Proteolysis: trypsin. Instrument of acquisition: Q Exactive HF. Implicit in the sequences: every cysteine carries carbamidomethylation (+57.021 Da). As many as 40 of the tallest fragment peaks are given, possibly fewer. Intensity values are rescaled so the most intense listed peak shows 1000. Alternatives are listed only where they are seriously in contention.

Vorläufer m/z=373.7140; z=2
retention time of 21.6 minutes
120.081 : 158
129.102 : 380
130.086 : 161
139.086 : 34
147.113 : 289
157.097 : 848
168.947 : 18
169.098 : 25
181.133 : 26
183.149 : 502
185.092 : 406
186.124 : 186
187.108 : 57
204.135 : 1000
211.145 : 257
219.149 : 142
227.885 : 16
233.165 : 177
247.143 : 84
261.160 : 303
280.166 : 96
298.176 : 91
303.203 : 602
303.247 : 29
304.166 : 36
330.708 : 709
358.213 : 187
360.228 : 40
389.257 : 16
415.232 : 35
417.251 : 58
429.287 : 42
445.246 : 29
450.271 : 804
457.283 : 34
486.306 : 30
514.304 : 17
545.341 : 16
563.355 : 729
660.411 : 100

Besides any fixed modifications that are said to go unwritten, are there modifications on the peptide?
No modifications to list.

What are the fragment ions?
147.113 -> y1+ +K, 204.135 -> y2+ +G, 358.213 -> y4+ +PG, 261.160 -> b2+ +FL, 129.102 -> y1-H2O+, 130.086 -> y1-NH3+, 186.124 -> y2-H2O+, 187.108 -> y2-NH3+, 233.165 -> a2+, 120.081 -> immonium F

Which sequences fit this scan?
FLQPGGK [fairly high]; else LFQGPGK [very low]
Another sequence also explains some of the peaks.